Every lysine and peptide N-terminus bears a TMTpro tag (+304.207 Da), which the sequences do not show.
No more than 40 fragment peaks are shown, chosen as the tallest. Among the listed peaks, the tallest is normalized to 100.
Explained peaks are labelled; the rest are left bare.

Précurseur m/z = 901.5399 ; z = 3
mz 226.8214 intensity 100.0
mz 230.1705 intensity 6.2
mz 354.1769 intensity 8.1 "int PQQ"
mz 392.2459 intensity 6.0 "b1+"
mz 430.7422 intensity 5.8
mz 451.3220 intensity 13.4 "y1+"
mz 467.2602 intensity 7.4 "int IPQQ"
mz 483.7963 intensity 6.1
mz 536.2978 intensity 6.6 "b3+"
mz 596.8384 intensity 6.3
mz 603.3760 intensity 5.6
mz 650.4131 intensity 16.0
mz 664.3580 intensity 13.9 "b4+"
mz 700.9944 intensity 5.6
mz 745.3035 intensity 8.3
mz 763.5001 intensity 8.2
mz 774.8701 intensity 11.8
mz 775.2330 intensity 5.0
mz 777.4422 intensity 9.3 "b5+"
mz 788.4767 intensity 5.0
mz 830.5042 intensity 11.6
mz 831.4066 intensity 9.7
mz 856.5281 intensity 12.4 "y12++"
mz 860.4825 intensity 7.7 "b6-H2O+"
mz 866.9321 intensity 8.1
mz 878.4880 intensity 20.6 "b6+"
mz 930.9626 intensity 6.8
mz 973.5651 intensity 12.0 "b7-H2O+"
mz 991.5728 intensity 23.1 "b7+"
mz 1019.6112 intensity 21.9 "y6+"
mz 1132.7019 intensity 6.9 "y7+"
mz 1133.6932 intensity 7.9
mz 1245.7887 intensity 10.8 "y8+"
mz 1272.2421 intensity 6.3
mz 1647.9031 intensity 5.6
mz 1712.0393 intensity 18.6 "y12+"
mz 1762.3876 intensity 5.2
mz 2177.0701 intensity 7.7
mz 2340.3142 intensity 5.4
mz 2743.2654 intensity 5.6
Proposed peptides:
* SGSQLTIPQQLILPDTVRK [99%]
Calculated monoisotopic mass: 2701.5987 Da
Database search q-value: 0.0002
Order taken from the database: G2-S3, P8-L11, P14-R18

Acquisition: The proteins underwent trypsin digestion. Which instrument? Orbitrap Fusion Lumos.